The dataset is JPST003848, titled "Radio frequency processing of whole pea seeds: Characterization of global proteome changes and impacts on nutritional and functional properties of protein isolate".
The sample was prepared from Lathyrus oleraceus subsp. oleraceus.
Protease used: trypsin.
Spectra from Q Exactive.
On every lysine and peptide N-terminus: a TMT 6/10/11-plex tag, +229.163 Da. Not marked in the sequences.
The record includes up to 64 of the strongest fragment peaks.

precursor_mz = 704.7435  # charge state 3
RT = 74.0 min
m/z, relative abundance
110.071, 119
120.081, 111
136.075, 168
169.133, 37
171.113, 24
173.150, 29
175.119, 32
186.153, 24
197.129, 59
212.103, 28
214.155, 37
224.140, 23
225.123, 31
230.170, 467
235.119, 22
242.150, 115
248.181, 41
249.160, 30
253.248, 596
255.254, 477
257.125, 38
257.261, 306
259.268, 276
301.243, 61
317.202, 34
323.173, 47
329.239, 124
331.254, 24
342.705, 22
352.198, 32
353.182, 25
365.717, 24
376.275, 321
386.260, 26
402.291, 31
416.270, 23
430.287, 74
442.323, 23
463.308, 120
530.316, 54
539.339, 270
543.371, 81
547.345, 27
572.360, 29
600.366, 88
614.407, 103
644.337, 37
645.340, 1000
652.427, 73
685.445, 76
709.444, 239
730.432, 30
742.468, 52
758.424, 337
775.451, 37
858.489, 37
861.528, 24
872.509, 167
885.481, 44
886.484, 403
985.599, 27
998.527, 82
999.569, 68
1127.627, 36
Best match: VSNDIQLQLYGLYK
Est. probability: 0.99
Alternative assignments: none in contention
Modifications: only the fixed ones; Calculated mass: 2111.2032 Da; Protein match: Acyl-CoA-binding domain-containing protein 1 (KIW84_052353, A0A9D4WQ21); Protein positions: 134-147
Labelled peaks: {"136.075": "imm. Y", "171.113": "int GL", "214.155": "int IQ-CO", "230.170": "tag ion", "242.150": "int IQ", "301.243": "a1", "329.239": "b1", "376.275": "y1", "416.270": "b2", "530.316": "b3", "539.339": "y2", "645.340": "b4", "652.427": "y3", "709.444": "y4", "730.432": "a5", "758.424": "b5", "858.489": "a6", "872.509": "y5", "886.484": "b6", "985.599": "y6", "999.569": "b7", "1127.627": "b8"}